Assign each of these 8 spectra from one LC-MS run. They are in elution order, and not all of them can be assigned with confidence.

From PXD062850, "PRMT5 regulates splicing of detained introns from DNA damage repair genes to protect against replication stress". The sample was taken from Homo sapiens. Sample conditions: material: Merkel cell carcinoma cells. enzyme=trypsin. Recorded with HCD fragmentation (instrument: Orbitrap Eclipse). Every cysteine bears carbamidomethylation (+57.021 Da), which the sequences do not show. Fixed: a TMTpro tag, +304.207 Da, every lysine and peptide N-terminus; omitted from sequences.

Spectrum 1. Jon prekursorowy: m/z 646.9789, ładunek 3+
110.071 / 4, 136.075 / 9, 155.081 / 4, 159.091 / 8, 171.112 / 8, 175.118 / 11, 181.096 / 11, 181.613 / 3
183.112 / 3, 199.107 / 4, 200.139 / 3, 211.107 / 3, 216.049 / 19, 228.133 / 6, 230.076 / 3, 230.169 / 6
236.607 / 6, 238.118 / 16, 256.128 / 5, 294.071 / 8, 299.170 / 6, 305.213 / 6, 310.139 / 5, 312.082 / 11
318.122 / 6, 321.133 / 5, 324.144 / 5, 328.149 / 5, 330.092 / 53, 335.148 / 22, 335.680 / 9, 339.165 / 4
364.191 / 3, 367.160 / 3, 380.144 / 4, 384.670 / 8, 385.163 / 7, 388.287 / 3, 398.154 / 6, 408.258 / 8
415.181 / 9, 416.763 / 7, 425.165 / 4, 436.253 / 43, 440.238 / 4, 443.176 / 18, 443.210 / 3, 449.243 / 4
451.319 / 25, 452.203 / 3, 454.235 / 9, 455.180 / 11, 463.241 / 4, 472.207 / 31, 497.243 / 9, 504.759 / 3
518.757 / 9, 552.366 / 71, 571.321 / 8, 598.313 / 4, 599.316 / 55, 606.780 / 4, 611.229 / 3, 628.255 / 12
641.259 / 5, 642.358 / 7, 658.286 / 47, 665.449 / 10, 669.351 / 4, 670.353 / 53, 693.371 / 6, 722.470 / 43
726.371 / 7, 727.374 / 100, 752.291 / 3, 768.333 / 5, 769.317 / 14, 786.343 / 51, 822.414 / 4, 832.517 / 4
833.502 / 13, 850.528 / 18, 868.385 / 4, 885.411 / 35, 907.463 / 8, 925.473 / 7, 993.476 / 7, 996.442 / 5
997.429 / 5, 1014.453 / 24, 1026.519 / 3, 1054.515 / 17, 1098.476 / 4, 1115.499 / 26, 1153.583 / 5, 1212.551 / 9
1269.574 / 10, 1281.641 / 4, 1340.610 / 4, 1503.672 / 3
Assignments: b(4) (727.37) | b(2) (599.32) | b(3) (670.35) | y(5) (786.34) | y(4) (658.29) | b(1) (436.25) | y(6) (885.41) | y(3) (472.21) | y(8) (1115.50) | y(7) (1014.45) | y(2) (335.15) | b(7) (1054.52) | internal GPT-H2O (238.12) | y(5)-NH3 (769.32) | y(1) (175.12) | internal PT-H2O (181.10) | y(3)-NH3 (455.18) | y(10) (1269.57) | y(9) (1212.55) | imm(Y) (136.08) | internal PT-CO (171.11) | a(2) (571.32) | a(1) (408.26) | imm(W) (159.09) | b(6)-H2O (907.46) | b(6) (925.47) | a(3) (642.36) | y(5)-NH3^2+ (385.16) | whole tag (305.21) | internal VQ (228.13) | y(3)^2+ (236.61) | y(2)-NH3 (318.12) | y(7)-H2O (996.44) | y(4)-NH3 (641.26) | internal PTE-H2O (310.14) | internal WH (324.14) | y(7)-NH3 (997.43) | b(8) (1153.58) | y(4)-NH3^2+ (321.13) | internal PTE (328.15) | internal GPT (256.13) | y(11) (1340.61) | imm(H) (110.07) | internal PT (199.11) | y(9)^2+ (606.78) | y(6)-NH3 (868.39) | y(8)-NH3 (1098.48) | b(9) (1281.64) | internal GP (155.08) | a(7) (1026.52) | internal VQ-CO (200.14) | y(12) (1503.67) | internal QWH (452.20) | y(6)^2+ (443.21)
Sequences that fit:
* MYAGPTEVQWHCR - 99%
Formula: C79[13C]7H128N22[15N]2O23S2 | Matched intensity: 62% | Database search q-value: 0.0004 | Cleavage: one end was not made by the enzyme

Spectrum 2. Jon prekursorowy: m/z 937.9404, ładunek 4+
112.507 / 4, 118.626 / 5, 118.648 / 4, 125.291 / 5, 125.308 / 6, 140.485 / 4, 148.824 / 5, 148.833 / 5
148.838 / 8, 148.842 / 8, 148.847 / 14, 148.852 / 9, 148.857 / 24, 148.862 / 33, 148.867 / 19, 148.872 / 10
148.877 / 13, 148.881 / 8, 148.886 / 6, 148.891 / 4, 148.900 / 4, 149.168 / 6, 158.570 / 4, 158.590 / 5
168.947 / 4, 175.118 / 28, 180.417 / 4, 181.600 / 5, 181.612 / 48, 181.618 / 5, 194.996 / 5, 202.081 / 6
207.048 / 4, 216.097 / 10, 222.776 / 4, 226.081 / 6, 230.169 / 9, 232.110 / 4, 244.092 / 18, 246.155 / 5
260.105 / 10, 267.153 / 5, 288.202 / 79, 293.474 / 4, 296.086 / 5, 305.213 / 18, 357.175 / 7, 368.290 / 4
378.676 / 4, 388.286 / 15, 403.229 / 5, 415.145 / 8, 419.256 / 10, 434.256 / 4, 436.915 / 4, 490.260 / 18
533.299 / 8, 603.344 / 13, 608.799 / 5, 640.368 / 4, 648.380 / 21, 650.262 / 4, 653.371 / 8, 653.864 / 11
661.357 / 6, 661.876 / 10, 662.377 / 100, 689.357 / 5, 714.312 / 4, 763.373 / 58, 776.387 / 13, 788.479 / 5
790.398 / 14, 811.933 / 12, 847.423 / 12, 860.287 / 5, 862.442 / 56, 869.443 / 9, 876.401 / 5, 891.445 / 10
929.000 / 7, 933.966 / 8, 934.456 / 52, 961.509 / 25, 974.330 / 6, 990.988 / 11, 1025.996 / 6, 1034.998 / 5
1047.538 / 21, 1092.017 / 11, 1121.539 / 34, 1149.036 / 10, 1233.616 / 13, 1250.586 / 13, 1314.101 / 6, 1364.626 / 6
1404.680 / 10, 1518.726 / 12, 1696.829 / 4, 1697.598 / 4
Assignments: b(6)^2+ (662.38) | y(2) (288.20) | y(6) (763.37) | y(7) (862.44) | y(9) (1121.54) | y(1) (175.12) | y(8) (961.51) | whole tag (305.21) | y(4) (490.26) | internal EN (244.09) | b(4) (790.40) | y(10) (1250.59) | y(5) (603.34) | b(9)^2+ (811.93) | b(14)^2+ (1092.02) | b(12)^2+ (990.99) | b(6)-NH3^2+ (653.86) | b(5) (891.45) | b(1) (419.26) | internal EN-CO (216.10) | internal CV (260.11) | b(15)^2+ (1149.04) | b(10)^2+ (869.44) | b(6)-H2O^2+ (653.37) | b(11)^2+ (933.97) | internal PSDD (415.15) | b(2) (533.30) | internal NS (202.08) | b(3) (661.36) | y(11) (1364.63) | internal EN-H2O (226.08) | b(13)-NH3^2+ (1026.00) | b(18)^2+ (1314.10) | y(3) (403.23) | internal CV-CO (232.11)
Sequences that fit:
* NNQETKPSDDENSDNSNECVVCLSDLR picked at isotope +1 - 99%
Formula: C137[13C]14H245N41[15N]4O61S2 | Matched intensity: 53% | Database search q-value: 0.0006

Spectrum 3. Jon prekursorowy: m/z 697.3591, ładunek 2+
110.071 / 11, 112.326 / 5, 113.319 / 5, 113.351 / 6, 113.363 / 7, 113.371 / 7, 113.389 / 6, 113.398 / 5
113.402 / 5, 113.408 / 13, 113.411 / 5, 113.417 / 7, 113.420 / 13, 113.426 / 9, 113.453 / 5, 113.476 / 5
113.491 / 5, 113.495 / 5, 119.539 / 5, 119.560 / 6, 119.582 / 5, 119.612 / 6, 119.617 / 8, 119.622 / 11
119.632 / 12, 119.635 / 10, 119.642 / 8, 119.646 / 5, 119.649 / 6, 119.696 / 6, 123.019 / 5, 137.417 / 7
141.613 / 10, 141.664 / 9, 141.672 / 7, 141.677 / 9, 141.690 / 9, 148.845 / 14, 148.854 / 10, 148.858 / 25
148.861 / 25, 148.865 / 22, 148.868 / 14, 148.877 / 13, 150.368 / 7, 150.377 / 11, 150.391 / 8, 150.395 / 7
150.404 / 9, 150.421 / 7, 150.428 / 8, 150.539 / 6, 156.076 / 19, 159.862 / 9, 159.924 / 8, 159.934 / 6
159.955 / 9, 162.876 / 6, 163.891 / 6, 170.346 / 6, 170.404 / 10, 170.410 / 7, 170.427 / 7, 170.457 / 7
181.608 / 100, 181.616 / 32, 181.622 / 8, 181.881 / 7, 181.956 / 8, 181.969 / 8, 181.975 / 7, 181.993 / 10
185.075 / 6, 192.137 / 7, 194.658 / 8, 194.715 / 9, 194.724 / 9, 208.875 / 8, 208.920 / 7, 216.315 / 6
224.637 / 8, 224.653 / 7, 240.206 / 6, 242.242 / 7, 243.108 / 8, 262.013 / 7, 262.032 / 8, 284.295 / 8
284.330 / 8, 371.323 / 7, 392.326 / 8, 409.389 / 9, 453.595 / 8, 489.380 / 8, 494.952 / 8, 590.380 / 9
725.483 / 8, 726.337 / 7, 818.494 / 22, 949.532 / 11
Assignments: b(5) (818.49) | y(1) (156.08) | imm(H) (110.07) | b(6) (949.53) | b(3) (590.38) | y(2) (243.11)
Sequences that fit:
* LATVEMMASH - 70%
* other - 30%

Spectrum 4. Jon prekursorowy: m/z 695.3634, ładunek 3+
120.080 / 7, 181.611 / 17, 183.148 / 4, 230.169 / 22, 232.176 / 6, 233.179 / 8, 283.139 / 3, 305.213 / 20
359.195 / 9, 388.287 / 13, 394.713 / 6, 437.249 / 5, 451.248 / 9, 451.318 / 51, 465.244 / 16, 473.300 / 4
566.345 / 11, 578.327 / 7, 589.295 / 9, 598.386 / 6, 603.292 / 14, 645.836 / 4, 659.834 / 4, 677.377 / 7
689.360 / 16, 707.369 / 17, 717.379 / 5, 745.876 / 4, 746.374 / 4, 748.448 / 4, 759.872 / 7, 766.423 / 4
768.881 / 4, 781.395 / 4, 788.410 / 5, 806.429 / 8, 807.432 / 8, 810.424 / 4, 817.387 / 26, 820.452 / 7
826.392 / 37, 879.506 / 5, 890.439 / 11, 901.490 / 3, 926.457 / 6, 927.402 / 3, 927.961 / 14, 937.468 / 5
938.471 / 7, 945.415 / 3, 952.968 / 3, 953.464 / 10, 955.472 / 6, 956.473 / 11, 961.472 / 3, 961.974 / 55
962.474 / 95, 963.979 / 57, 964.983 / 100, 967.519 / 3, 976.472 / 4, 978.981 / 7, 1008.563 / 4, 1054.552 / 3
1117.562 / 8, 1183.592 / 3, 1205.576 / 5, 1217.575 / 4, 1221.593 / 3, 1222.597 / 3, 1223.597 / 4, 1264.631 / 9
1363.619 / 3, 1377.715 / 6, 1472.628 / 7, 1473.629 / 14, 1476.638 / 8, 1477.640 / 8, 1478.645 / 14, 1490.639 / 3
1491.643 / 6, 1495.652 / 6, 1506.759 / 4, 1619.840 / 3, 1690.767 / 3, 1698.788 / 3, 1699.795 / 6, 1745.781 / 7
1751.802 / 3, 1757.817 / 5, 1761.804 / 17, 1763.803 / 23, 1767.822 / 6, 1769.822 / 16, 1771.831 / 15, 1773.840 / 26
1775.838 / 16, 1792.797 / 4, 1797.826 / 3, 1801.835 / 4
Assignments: y(1) (451.32) | whole tag (305.21) | b(3) (707.37) | y(9)^2+ (689.36) | b(1) (465.24) | y(2) (566.35) | y(5)^2+ (451.25) | y(8) (1264.63) | y(7) (1117.56) | imm(F) (120.08) | b(2) (578.33) | b(4) (820.45) | y(9) (1377.72) | a(1) (437.25) | y(4) (788.41) | y(10) (1506.76) | y(11)^2+ (810.42) | b(7) (1183.59) | y(11) (1619.84) | b(5) (967.52) | y(5) (901.49) | b(6) (1054.55)
Sequences that fit:
* CLELFSELAEDK and a sodium ion in place of a proton (+21.982 Da), position not fixed by the fragments - 90%

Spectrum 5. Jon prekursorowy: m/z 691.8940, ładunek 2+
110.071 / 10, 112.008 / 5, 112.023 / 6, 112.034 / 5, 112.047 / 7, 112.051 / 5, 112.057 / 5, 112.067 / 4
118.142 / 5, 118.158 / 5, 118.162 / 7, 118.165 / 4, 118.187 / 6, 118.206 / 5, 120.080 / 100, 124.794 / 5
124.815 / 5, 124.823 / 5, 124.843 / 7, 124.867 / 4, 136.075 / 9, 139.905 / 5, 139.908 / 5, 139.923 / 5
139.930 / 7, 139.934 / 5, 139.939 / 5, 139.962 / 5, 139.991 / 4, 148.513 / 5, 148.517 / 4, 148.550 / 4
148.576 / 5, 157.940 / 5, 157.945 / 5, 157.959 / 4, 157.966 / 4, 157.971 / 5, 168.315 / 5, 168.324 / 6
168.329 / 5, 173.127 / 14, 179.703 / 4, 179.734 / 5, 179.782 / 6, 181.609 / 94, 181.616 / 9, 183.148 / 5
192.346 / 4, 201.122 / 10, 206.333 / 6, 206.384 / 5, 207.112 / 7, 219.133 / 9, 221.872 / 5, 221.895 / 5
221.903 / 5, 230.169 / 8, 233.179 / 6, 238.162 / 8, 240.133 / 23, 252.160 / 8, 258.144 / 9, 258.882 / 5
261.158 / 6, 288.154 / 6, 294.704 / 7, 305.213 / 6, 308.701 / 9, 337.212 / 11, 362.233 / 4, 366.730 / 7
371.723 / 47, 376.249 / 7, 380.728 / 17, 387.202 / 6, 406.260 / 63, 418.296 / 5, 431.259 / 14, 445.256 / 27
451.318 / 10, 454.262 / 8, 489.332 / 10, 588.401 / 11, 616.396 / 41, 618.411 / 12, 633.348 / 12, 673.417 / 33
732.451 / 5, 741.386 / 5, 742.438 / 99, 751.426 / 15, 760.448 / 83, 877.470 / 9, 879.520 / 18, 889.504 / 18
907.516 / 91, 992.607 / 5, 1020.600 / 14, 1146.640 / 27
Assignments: imm(F) (120.08) | b(5)-H2O (742.44) | b(6) (907.52) | b(5) (760.45) | b(1) (406.26) | b(3) (616.40) | b(4) (673.42) | b(9)-H2O (1146.64) | internal IGS-H2O (240.13) | b(6)-H2O (889.50) | a(6) (879.52) | b(7) (1020.60) | a(3) (588.40) | y(2)-H2O (201.12) | y(2) (219.13) | internal IGS (258.14) | whole tag (305.21) | y(3)-H2O (288.15) | internal FL (261.16) | a(7) (992.61) | a(5) (732.45)
Sequences that fit:
* TPIGSFLGSLS - 99%
Formula: C57[13C]7H104N12[15N]2O19 | Matched intensity: 51% | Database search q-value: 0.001 | Cleavage: one end was not made by the enzyme

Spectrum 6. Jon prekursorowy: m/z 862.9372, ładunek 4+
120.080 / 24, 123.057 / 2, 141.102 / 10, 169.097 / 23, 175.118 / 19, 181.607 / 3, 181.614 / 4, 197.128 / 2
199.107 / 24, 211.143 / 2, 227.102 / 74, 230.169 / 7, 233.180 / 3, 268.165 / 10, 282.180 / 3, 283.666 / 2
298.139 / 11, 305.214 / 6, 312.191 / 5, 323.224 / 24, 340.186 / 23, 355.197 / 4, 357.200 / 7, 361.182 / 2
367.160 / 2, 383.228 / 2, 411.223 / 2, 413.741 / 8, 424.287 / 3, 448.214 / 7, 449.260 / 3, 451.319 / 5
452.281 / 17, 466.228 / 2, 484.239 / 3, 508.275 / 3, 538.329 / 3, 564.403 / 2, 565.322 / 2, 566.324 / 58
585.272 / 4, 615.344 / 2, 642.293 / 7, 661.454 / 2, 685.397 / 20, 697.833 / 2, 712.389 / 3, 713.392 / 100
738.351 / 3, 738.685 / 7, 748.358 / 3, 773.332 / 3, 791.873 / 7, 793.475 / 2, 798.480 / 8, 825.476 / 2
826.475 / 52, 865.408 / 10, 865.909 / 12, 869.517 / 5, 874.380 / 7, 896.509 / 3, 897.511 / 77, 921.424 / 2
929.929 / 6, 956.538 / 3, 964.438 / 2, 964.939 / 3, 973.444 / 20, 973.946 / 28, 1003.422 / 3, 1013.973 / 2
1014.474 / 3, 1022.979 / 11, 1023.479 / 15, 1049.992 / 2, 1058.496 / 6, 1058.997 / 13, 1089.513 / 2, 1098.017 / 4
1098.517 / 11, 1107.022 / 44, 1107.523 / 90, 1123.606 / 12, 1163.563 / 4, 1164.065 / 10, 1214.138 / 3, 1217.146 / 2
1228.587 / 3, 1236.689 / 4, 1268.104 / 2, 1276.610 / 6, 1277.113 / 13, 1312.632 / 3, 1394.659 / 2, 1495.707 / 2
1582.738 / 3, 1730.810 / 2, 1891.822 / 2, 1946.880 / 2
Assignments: imm(F) (120.08) | y(1) (175.12) | b(1) (452.28) | y(6) (642.29) | y(8) (874.38) | y(4) (448.21) | whole tag (305.21) | y(5) (585.27) | b(19)-H2O^2+ (1214.14) | a(1) (424.29) | y(7) (773.33) | y(9) (1003.42) | y(3) (361.18) | b(6)^2+ (565.32) | y(18)-NH3 (1891.82)
Sequences that fit:
* FRFNFLAPELPAVSEFSTSETMGHSADR picked at isotope +1 - 85%
* other - 15%
Formula: C148[13C]7H232N38[15N]2O47S | Matched intensity: 10% | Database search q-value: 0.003

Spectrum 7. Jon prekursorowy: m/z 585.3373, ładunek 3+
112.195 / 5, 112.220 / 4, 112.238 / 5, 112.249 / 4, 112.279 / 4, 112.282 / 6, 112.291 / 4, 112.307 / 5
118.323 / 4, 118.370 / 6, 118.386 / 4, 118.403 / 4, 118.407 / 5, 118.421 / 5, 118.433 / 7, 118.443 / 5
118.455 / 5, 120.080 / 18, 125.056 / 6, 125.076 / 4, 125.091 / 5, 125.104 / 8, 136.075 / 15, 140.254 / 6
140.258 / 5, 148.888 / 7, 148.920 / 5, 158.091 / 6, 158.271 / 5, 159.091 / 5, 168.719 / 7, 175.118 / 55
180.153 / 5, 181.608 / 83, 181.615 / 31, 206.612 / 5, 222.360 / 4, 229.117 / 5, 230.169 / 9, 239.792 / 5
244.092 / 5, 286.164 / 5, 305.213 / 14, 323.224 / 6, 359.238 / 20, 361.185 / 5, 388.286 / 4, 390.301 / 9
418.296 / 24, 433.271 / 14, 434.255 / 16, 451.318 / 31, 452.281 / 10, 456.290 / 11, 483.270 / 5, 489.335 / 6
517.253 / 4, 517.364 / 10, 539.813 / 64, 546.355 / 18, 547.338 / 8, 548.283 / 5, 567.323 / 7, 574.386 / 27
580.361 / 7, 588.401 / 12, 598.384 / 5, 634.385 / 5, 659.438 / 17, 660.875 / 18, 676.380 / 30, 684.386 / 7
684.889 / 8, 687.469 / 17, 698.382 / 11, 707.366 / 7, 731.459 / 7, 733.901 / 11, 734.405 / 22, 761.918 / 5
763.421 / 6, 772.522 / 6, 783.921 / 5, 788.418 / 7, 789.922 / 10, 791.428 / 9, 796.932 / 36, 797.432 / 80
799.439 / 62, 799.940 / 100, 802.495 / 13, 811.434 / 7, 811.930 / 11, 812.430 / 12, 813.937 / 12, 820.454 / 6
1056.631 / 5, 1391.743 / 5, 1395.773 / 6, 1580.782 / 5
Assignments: y(6)^2+ (539.81) | y(1) (175.12) | b(3) (676.38) | y(8)^2+ (660.88) | b(1) (434.26) | whole tag (305.21) | b(2) (547.34) | y(1)-NH3 (158.09)
Sequences that fit:
* ELEEKADRR - 60%
* other - 40%

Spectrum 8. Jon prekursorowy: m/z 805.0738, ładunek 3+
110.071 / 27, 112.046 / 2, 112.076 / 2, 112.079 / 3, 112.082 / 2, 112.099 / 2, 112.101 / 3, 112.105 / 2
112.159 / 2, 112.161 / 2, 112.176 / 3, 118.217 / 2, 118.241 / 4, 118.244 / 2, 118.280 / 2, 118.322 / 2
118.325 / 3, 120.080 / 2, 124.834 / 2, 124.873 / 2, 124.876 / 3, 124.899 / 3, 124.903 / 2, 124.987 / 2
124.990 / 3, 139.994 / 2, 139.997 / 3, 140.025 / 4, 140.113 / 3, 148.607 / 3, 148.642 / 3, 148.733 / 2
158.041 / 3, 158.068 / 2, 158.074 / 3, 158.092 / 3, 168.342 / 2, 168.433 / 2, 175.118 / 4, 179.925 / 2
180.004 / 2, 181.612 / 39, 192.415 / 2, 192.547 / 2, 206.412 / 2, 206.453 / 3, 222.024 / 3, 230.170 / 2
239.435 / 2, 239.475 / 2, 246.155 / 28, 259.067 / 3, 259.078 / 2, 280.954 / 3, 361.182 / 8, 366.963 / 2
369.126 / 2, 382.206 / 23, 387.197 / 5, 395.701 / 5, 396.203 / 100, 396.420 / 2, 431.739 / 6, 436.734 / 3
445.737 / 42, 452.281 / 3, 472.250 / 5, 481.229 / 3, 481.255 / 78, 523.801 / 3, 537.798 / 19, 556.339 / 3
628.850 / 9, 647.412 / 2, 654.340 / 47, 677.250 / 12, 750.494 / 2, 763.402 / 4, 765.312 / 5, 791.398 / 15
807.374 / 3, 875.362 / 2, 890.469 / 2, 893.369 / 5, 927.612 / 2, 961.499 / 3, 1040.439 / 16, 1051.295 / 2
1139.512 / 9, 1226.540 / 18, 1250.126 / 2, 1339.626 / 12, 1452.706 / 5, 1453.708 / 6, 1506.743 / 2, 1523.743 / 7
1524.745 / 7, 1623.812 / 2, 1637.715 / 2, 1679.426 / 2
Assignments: b(4)^2+ (396.20) | b(6)^2+ (481.26) | b(3) (654.34) | b(5)^2+ (445.74) | y(2) (246.16) | imm(H) (110.07) | b(7)^2+ (537.80) | y(10) (1226.54) | y(8) (1040.44) | b(4) (791.40) | y(11) (1339.63) | y(5)-NH3 (677.25) | y(9) (1139.51) | b(9)-H2O^2+ (628.85) | y(3) (361.18) | y(13) isotope (1524.75) | y(13) (1523.74) | y(12) isotope (1453.71) | y(12) (1452.71) | y(7) (893.37) | y(6) (765.31) | b(4)-H2O^2+ (387.20) | b(6)-H2O^2+ (472.25) | y(1) (175.12) | a(4) (763.40) | b(6) (961.50) | b(1) (452.28) | b(5)-H2O^2+ (436.73) | y(1)-NH3 (158.09) | y(7)-H2O (875.36) | b(5) (890.47) | imm(F) (120.08)
Sequences that fit:
* FSDHVALLSVFQAW(diox)DDAR - 90%
Formula: C103[13C]7H162N26[15N]2O33 | Matched intensity: 69% | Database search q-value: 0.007